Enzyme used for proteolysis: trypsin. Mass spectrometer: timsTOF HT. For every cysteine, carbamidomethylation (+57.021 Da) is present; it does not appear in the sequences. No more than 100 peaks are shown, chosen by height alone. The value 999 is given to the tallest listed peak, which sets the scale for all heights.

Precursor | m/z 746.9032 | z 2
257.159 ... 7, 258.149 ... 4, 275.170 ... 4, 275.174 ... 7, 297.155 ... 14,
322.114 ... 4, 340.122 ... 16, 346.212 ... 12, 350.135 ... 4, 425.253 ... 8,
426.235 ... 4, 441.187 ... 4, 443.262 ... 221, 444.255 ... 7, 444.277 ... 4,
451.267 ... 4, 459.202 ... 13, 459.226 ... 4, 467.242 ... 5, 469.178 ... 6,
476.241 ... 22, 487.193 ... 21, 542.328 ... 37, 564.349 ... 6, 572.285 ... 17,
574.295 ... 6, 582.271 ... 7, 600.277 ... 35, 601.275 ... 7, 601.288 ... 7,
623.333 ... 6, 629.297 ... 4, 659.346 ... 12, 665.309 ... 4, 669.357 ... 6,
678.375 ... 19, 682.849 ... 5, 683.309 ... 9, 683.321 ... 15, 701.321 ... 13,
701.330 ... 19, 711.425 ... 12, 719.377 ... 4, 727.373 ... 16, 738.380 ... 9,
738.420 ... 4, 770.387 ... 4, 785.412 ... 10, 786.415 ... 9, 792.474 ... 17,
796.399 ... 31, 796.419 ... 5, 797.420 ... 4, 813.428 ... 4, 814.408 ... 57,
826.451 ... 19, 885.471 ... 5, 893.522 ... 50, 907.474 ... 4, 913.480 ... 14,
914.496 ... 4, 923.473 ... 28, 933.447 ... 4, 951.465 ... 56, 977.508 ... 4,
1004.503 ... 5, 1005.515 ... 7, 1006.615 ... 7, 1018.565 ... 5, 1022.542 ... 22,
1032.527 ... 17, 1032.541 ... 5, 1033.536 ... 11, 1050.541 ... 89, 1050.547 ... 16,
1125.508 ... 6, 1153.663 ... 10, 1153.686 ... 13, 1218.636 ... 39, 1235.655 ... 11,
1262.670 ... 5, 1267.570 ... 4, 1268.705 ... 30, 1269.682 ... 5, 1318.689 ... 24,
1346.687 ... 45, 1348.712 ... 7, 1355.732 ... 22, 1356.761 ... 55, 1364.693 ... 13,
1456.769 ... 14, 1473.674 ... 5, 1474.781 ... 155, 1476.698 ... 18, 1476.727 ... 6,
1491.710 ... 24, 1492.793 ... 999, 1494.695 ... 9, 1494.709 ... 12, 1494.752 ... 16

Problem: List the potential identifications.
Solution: {"HSDFITLHVPAQK": "high, 99%"}

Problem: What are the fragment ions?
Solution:
ion	m/z
y2-H2O	257.159
y2-NH3	258.149
y2	275.170
int(PAQ)	297.155
b3-H2O	322.114
b3	340.122
y3	346.212
int(SDF)	350.135
y4-H2O	425.253
y4-NH3	426.235
y4	443.262
int(TLHV)	451.267
a4	459.202
b8-H2O 2+	467.242
b4-H2O	469.178
b8 2+	476.241
b4	487.193
y5	542.328
a5	572.285
b10 2+	574.295
b5-H2O	582.271
b5	600.277
b5 13C	601.275
y12-H2O 2+	669.357
y12 2+	678.375
b6-H2O	683.321
b6	701.330
precursor-NH3 2+	738.380
a7	786.415
y7	792.474
b7-H2O	796.399
b7	814.408
y8	893.522
a8	923.473
b8-H2O	933.447
b8	951.465
y9	1006.615
a9	1022.542
b9-H2O	1032.527
b9-H2O 13C	1033.536
b9	1050.541
y10	1153.686
b11	1218.636
y11	1268.705
a12	1318.689
b12	1346.687
y12	1355.732
precursor	1492.793

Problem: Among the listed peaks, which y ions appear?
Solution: y2, y3, y4, y5, y7, y8, y9, y10, y11 and y12.

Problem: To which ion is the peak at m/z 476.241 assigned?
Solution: m/z 476.241 is assigned as b8 2+, that is, the first 8 residues (HSDFITLH), charge 2+.

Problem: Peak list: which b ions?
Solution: b3, b4, b5, b6, b7, b8, b9, b10, b11 and b12.

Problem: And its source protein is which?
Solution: 3-phosphoglycerate dehydrogenase (D1632_09050, A0A3M7LE32), residues 209 to 221 (other genes whose proteins hold it: 1).